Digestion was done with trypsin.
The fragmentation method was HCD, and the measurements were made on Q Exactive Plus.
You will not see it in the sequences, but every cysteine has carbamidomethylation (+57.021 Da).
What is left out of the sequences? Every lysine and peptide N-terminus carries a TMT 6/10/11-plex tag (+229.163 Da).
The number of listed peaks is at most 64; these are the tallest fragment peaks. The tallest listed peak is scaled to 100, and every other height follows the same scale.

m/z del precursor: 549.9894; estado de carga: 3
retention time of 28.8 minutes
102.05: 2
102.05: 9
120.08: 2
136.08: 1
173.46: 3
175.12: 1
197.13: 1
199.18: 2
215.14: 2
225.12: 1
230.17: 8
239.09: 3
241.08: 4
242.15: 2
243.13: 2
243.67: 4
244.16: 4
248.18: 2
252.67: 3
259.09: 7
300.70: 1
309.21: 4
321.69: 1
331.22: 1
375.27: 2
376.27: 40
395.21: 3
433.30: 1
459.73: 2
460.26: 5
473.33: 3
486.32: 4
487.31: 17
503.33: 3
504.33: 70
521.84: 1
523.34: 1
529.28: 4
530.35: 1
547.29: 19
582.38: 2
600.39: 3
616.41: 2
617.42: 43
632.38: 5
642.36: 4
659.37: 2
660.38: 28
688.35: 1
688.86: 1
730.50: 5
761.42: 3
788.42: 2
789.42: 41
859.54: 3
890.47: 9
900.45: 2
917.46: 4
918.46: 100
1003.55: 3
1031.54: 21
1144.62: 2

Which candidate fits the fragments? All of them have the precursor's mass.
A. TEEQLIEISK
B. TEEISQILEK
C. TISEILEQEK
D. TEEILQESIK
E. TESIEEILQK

TESIEEILQK (E). The counts of b and y ions that match are 4 for A, 6 for B, 4 for C, 4 for D and 16 for E.

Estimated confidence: 99%
Marked peaks: 102.05 immonium E, 215.14 internal-IE-CO, 225.12 internal-IE-H2O, 230.17 intact tag, 241.08 internal-EE-H2O, 242.15 internal-LQ, 243.13 internal-IE, 244.16 y2-NH3++, 252.67 y2++, 259.09 internal-EE, 300.70 y3-NH3++, 309.21 y3++, 331.22 b1+, 376.27 y1+, 460.26 b2+, 486.32 y2-H2O+, 487.31 y2-NH3+, 504.33 y2+, 529.28 b3-H2O+, 547.29 b3+, 600.39 y3-NH3+, 617.42 y3+, 632.38 a4+, 642.36 b4-H2O+, 659.37 y9++, 660.38 b4+, 730.50 y4+, 761.42 a5+, 789.42 b5+, 859.54 y5+, 890.47 a6+, 900.45 b6-H2O+, 918.46 b6+, 1003.55 a7+, 1031.54 b7+, 1144.62 b8+